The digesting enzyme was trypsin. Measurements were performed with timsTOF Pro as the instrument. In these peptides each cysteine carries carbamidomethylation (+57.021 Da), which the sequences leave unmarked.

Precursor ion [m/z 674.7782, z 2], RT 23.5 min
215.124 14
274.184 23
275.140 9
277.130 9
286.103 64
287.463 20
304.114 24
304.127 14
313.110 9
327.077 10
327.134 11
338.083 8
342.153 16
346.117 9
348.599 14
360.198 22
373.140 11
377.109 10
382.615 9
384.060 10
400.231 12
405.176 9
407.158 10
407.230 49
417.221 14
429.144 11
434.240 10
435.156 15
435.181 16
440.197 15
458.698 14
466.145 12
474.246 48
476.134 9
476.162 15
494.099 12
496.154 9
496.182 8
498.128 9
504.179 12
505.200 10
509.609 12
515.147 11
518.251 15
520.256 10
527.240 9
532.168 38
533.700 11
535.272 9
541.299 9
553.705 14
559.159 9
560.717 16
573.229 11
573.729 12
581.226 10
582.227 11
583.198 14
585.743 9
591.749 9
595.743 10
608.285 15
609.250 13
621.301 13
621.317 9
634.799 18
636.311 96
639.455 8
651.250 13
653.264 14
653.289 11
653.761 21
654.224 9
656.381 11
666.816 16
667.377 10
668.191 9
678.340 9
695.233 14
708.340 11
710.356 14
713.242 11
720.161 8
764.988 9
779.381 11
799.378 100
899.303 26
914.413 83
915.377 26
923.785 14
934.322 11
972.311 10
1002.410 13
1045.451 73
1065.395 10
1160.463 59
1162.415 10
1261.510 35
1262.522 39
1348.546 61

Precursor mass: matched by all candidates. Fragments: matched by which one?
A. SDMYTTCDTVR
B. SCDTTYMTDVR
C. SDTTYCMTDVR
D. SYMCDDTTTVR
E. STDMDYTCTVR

The answer is E, STDMDYTCTVR. b and y ions with a match: 2 for A, 3 for B, 5 for C, 2 for D and 11 for E.

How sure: 99%
Ions assigned: 274.18 y2 | 286.10 b3-H2O | 304.11 b3 | 407.16 a4 | 435.16 b4 | 532.17 b5-H2O | 535.27 y4 | 636.31 y5 | 695.23 b6-H2O | 713.24 b6 | 799.38 y6 | 914.41 y7 | 1045.45 y8 | 1160.46 y9 | 1261.51 y10 | 1262.52 y10 iso1 | 1348.55 precursor